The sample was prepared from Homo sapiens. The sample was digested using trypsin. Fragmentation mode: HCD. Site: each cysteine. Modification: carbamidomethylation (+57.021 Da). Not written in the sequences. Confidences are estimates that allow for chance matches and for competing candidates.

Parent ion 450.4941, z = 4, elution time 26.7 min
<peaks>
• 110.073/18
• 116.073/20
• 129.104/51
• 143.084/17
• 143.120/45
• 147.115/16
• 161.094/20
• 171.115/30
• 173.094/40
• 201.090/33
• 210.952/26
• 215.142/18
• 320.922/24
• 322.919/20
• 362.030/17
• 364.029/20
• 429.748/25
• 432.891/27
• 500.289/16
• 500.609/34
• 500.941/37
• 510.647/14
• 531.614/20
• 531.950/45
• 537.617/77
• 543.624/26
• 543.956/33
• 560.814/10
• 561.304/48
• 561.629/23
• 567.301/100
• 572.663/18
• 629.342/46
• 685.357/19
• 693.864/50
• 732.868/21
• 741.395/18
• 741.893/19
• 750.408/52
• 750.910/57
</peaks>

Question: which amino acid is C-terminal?
Lysine (K)

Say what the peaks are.
y1 at 147.115, y9(2+) at 560.814, y10(2+) at 629.342, y11(2+) at 693.864, y12(2+) at 750.408, y12(3+) at 500.609, y13(3+) at 543.624, y14(3+) at 567.301, b2 at 171.115, y1-H2O at 129.104, y11-NH3(2+) at 685.357, y12-H2O(2+) at 741.395, y12-NH3(2+) at 741.893, a2 at 143.120, imm H at 110.073, y12(3+)+i at 500.941, y13(3+)+i at 543.956, y12(2+)+i at 750.910

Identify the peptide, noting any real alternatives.
VAEIEHAEKEKMKEK
How sure: 99%
Alternatives: none close

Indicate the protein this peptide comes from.
T-complex protein 1 subunit beta (CCT2, P78371), residues 264 to 278.

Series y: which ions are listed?
y1, y9, y10, y11, y12, y13 and y14.

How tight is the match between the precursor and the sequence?
From the calculated m/z, 450.4896, an error of +9.9 ppm follows.

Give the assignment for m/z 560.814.
The ion y9(2+) accounts for m/z 560.814: the last 9 residues (AEKEKMKEK), charge 2+.